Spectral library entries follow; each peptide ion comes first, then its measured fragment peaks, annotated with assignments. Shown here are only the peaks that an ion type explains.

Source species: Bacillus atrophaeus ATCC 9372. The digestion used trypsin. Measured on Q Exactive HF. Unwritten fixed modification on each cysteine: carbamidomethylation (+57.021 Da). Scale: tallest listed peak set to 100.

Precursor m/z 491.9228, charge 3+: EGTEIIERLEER
102.055=15 [a1]
169.060=16 [b2-H2O]
175.118=21 [y1]
187.072=6 [b2]
203.102=5 [int(TE-CO)]
213.087=6 [int(TE-H2O)]
231.097=7 [int(TE)]
270.108=7 [b3-H2O]
304.160=27 [y2]
351.695=13 [y5^2+]
399.149=7 [b4-H2O]
416.217=25 [y6^2+]
472.760=100 [y7^2+]
529.302=67 [y8^2+]
546.283=5 [y4]
584.816=25 [y9-H2O^2+]
593.823=34 [y9^2+]
644.345=10 [y10^2+]
672.855=10 [y11^2+]
814.406=7 [y6-NH3]
Confidence: almost certain, 99%

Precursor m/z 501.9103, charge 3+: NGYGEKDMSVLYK
104.053=12 [immonium M]
129.102=89 [y1-H2O]
130.086=30 [y1-NH3]
136.075=100 [immonium Y]
144.076=13 [a2]
147.112=56 [y1]
172.071=17 [b2]
310.176=54 [y2]
423.258=30 [y3]
492.264=10 [y8^2+]
522.332=12 [y4]
585.299=27 [y10^2+]
609.357=22 [y5]
666.828=9 [y11^2+]
740.399=9 [y6]
855.424=29 [y7]
Confidence: almost certain, 99%

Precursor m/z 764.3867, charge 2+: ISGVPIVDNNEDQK
129.102=27 [y1-H2O]
173.128=4 [a2]
183.114=4 [b2-H2O]
183.149=20 [int(PI-CO)]
201.122=17 [b2]
211.143=17 [int(PI)]
240.133=47 [b3-H2O]
244.129=7 [int(SGV)]
258.144=47 [b3]
275.170=8 [y2]
310.211=5 [int(VPI)]
329.217=52 [a4]
357.212=11 [b4]
586.282=32 [y10^2+]
747.326=12 [y6]
862.352=23 [y7]
961.416=36 [y8]
1074.495=8 [y9]
1153.542=4 [y10-H2O]
1154.521=11 [y10-NH3]
1171.558=100 [y10]
Confidence: almost certain, 99%

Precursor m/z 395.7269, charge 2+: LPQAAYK
70.066=57 [immonium P]
84.045=9 [immonium Q-NH3]
84.081=23 [immonium K-NH3]
86.097=84 [immonium L/I]
101.071=9 [immonium Q]
129.102=37 [y1-H2O]
130.086=8 [y1-NH3]
136.076=17 [immonium Y]
147.113=23 [y1]
183.149=9 [a2]
226.119=13 [int(PQ)]
310.177=7 [y2]
330.669=10 [y6-NH3^2+]
339.184=100 [y6^2+]
368.190=8 [int(PQAA)]
381.212=7 [y3]
452.248=13 [y4]
580.308=9 [y5]
677.362=13 [y6]
Confidence: almost certain, 99%